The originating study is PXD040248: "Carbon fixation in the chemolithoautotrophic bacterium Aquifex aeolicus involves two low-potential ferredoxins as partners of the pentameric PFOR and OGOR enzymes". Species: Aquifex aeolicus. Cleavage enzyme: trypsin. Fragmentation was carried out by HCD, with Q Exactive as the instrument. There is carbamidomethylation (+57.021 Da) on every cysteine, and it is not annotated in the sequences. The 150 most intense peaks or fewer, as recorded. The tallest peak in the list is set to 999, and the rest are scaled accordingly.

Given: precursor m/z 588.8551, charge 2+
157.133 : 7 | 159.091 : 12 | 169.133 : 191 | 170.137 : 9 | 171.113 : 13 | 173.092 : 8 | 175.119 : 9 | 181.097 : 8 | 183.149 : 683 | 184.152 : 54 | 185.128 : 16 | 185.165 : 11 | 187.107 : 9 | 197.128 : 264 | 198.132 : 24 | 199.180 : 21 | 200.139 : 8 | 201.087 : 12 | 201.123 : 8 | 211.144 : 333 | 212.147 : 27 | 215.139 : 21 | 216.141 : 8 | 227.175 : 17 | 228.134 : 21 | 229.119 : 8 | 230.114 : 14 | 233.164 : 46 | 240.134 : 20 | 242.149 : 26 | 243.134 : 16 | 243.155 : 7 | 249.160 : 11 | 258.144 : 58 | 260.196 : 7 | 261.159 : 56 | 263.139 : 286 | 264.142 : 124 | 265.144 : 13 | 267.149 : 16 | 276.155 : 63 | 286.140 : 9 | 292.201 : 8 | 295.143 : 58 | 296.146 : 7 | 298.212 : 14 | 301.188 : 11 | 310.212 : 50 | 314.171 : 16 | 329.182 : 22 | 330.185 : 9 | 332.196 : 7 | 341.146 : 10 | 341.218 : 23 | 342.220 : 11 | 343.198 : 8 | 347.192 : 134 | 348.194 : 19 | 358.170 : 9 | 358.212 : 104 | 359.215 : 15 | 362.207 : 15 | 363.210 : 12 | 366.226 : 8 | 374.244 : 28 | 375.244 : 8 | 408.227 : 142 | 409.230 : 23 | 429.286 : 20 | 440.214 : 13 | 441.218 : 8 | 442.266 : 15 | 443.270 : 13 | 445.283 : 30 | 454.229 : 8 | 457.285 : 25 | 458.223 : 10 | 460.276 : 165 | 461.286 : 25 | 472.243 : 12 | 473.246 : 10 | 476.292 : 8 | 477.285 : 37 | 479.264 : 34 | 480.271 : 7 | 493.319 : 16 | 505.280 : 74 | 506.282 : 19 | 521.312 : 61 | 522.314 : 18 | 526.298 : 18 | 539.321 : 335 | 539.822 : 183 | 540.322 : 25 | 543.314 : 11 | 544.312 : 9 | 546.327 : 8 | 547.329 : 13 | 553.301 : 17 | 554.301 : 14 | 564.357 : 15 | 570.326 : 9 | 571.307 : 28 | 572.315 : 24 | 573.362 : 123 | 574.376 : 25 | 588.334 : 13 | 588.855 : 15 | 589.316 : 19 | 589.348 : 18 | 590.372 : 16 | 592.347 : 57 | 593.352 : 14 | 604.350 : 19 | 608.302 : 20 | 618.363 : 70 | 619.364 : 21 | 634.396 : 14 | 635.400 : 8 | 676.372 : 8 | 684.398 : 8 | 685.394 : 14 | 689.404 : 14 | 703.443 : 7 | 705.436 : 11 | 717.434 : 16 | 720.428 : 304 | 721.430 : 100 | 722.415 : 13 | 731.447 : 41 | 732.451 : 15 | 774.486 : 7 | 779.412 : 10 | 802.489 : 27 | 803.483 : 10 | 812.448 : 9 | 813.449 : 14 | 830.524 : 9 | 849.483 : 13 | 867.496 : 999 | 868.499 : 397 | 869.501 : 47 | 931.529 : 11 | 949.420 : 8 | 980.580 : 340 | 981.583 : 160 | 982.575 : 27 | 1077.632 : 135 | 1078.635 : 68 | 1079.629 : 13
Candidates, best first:
1. VPIFFILAEK: 0.99
Mods: none
Molecular formula: C60H93N11O13
Theoretical neutral mass: 1175.6954 Da
Error: +0.2 ppm
Explained intensity: 81%
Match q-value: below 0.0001
Taxon: Aquifex aeolicus
Neutral mass: 1175.696 Da
Residues the ladder does not order: E9-K10
Assigned peaks:
  157.133 internal LA-CO
  169.133 a2+
  170.137 a2+ isotope
  173.092 internal AE-CO
  183.149 internal PI-CO
  184.152 internal PI-CO isotope
  185.128 internal LA
  197.128 b2+
  198.132 b2+ isotope
  199.180 internal IL-CO
  201.087 internal AE
  211.144 internal PI
  212.147 internal PI isotope
  227.175 internal IL
  233.164 internal IF-CO
  258.144 y2-H2O+
  261.159 internal IF
  267.149 internal FF-CO
  276.155 y2+
  292.201 b3-H2O+
  295.143 internal FF
  296.146 internal FF isotope
  298.212 internal ILA
  310.212 b3+
  314.171 internal LAE
  329.182 y3-H2O+
  330.185 y3-H2O+ isotope
  347.192 y3+
  348.194 y3+ isotope
  358.212 internal PIF
  359.215 internal PIF isotope
  374.244 internal FIL
  375.244 internal FIL isotope
  408.227 internal IFF
  409.230 internal IFF isotope
  429.286 a4+
  442.266 y4-H2O+
  445.283 internal FILA
  457.285 b4+
  460.276 y4+
  505.280 internal PIFF
  506.282 internal PIFF isotope
  521.312 internal IFFI
  522.314 internal IFFI isotope
  539.321 y9++
  539.822 y9++ isotope
  540.322 y9++ 2nd isotope
  573.362 y5+
  588.855 precursor++
  604.350 b5+
  618.363 internal PIFFI
  619.364 internal PIFFI isotope
  717.434 b6+
  720.428 y6+
  721.430 y6+ isotope
  731.447 internal PIFFIL
  732.451 internal PIFFIL isotope
  830.524 b7+
  849.483 y7-H2O+
  867.496 y7+
  868.499 y7+ isotope
  869.501 y7+ 2nd isotope
  980.580 y8+
  981.583 y8+ isotope
  1077.632 y9+
  1078.635 y9+ isotope
  1079.629 y9+ 2nd isotope